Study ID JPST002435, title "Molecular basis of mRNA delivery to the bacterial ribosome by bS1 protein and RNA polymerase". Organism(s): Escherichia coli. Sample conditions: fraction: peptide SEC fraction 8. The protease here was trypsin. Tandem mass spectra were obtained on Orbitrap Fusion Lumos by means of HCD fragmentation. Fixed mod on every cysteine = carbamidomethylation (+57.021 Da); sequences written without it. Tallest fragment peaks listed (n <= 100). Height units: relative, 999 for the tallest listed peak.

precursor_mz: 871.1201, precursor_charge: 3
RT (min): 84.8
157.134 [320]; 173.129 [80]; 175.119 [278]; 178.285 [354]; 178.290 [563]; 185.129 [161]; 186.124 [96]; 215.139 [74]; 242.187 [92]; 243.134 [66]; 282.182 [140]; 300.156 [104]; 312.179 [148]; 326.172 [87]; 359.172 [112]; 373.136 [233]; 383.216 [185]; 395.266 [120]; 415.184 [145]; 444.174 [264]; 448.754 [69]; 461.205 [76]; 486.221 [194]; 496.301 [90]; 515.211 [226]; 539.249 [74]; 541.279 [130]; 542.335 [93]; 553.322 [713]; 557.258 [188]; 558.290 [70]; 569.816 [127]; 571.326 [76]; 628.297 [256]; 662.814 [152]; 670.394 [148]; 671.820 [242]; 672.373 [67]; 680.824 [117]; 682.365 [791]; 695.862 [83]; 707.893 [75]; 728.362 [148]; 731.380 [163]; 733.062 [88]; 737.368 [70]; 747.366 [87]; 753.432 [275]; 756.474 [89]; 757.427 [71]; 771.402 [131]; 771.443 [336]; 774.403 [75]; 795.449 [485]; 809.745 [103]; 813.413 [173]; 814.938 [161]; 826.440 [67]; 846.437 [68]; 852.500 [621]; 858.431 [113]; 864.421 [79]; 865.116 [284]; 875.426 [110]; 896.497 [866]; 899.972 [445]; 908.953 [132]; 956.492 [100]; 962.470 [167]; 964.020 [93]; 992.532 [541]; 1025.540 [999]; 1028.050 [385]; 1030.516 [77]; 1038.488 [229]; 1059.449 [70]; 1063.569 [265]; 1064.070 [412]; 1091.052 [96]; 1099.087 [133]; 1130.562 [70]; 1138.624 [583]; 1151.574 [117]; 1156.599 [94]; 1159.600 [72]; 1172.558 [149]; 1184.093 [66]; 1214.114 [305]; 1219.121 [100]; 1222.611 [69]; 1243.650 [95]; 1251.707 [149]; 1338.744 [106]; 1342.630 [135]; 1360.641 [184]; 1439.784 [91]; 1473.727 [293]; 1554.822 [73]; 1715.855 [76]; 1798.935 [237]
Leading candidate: AIDDAAAGKPFDTSLLETLEGLAHR, 99%
Modifications: none
Elemental formula: C114H183N31O39
Intensity explained: 68%
From protein: tRNA hydroxylation protein P (trhP, P76403)
Position in protein: 308-332
Precursor neutral mass: 2610.338 Da
Order not shown by the fragments: A1-I2, P10-F11
Labelled peaks:
ion	m/z
a2	157.134
y1	175.119
b2	185.129
int(GK)	186.124
int(TL)	215.139
int(LE)	243.134
b3	300.156
y2	312.179
int(DDAA)	373.136
y3	383.216
b4	415.184
y8^2	448.754
int(PFDT)	461.205
b5	486.221
y4	496.301
b6-18	539.249
y5	553.322
b6	557.258
y10^2	569.816
b7	628.297
b14-18^2	671.820
b14^2	680.824
y6	682.365
b15-18^2	728.362
b15^2	737.368
y22^3	771.402
y7	795.449
y23^3	809.745
b9	813.413
b17^2	858.431
precursor-18^3	865.116
y8	896.497
y16^2	899.972
b18^2	908.953
b19-18^2	956.492
y17^2	964.020
y18^2	992.532
y9	1025.540
y19^2	1028.050
y20^2	1063.569
y20^2+i	1064.070
y21^2	1099.087
y10	1138.624
y22^2	1156.599
b12	1172.558
y23^2	1214.114
b24^2	1219.121
y11	1251.707
y12	1338.744
b14-18	1342.630
b14	1360.641
y13	1439.784
b15	1473.727
y14	1554.822
b17	1715.855
y16	1798.935